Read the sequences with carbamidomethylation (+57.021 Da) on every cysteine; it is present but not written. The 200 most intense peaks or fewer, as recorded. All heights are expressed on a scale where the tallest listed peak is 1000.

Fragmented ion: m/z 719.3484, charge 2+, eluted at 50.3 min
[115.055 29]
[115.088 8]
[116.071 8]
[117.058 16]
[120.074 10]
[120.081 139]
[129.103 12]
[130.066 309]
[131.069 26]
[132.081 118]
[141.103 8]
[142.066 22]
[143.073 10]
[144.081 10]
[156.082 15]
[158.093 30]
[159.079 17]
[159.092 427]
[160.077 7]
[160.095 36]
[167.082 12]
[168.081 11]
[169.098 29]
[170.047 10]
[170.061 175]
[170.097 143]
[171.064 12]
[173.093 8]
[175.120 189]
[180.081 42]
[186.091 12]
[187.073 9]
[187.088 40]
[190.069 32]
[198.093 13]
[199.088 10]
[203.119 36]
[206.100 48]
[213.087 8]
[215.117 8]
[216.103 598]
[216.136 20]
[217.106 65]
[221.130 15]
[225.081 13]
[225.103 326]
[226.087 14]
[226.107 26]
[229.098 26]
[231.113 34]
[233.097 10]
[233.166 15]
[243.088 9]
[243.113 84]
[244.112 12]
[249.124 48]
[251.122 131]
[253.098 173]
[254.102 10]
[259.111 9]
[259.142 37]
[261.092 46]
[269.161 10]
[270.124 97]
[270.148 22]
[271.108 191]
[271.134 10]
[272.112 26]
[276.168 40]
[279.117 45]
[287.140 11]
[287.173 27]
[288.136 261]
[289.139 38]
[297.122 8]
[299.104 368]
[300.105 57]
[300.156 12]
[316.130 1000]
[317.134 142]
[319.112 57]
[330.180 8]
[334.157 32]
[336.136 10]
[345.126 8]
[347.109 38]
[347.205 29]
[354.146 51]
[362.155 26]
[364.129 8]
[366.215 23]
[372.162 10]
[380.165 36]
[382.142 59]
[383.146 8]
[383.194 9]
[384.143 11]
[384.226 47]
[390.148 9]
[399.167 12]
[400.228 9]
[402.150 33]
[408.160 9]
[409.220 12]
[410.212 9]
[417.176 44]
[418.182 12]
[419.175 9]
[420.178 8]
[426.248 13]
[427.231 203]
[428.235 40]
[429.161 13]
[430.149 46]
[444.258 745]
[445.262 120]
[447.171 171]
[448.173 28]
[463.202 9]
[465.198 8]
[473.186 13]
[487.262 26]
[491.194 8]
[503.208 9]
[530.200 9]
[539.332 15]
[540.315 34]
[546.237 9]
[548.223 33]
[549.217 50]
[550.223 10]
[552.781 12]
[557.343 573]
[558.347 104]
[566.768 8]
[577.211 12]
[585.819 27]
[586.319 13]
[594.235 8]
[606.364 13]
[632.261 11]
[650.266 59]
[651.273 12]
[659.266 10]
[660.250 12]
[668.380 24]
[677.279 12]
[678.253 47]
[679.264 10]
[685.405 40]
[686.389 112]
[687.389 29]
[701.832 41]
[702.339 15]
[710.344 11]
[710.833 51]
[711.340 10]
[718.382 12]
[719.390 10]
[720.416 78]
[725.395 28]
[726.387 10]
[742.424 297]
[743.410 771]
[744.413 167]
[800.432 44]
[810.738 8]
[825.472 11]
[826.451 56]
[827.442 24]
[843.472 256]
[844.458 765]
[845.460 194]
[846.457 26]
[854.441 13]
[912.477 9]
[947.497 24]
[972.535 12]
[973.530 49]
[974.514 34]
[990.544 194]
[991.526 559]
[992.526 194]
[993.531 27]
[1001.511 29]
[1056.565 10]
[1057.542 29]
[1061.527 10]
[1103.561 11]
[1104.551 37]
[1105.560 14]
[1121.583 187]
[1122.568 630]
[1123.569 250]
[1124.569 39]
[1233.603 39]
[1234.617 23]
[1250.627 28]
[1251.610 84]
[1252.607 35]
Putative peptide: WEMFTGQ(deam)LPATR, 99%
Theoretical neutral mass: 1436.6758 Da | Error: +4.5 ppm | Intensity explained: 61% | Cleavages seen: 11 of 11 | Protein match: Archaemetzincin-1 (AMZ1, Q400G9) | Position in protein: 440-451 | Taxon: Homo sapiens | Precursor neutral mass: 1436.682 Da | Order not shown by the fragments: none
Assignments: y(1) +R at 175.120; y(2) +T at 276.168; y(3) +A at 347.205; y(4) +P at 444.258; y(5) +L at 557.343; y(6) +Q(deam) at 686.389; y(7) +G at 743.410; y(8) +T at 844.458; y(9) +F at 991.526; y(10) +M at 1122.568; y(11) +E at 1251.610; b(2) +WE at 316.130; b(3) +M at 447.171; b(4) +F at 594.235; y(1)-NH3 at 158.093; y(2)-NH3 at 259.142; y(3)-NH3 at 330.180; y(4)-H2O at 426.248; y(4)-NH3 at 427.231; y(5)-H2O at 539.332; y(5)-NH3 at 540.315; y(6)-H2O at 668.380; y(7)-H2O at 725.395; y(7)-NH3 at 726.387; y(8)-H2O at 826.451; y(9)-H2O^2 at 487.262; y(10)-H2O at 1104.551; y(10)-H2O^2 at 552.781; y(11)-H2O at 1233.603; b(3)-H2O at 429.161; b(5)-H2O at 677.279; a(2) at 288.136; a(3) at 419.175; precursor-H2O^2 at 710.344; precursor-NH3^2 at 710.833; PA-CO internal at 141.103; TG internal at 159.079; PA internal at 169.098; AT internal at 173.093; GQ(deam) internal at 187.073; FT-CO internal at 221.130; FT-H2O internal at 231.113; EM-CO internal at 233.097; FT internal at 249.124; MF-CO internal at 251.122; EM internal at 261.092; PAT internal at 270.148; MF internal at 279.117; GQ(deam)L internal at 300.156; MFT-H2O internal at 362.155; MFT internal at 380.165; EMF-H2O internal at 390.148; EMF internal at 408.160; immonium F at 120.081; immonium W at 159.092; immonium W iso1 at 160.095; a(2) iso1 at 289.139; b(2) iso1 at 317.134; y(4)-NH3 iso1 at 428.235; y(4) iso1 at 445.262; b(3) iso1 at 448.173; y(5) iso1 at 558.347; y(6) iso1 at 687.389; precursor-NH3^2 iso1 at 711.340; y(7) iso1 at 744.413; y(8) iso1 at 845.460; y(8) iso2 at 846.457; y(9) iso1 at 992.526; y(9) iso2 at 993.531; y(10)-H2O iso1 at 1105.560; y(10) iso1 at 1123.569; y(10) iso2 at 1124.569; y(11)-H2O iso1 at 1234.617; y(11) iso1 at 1252.607

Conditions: The sample material stems from Homo sapiens. Cleavage enzyme: trypsin. Which fragmentation method? HCD.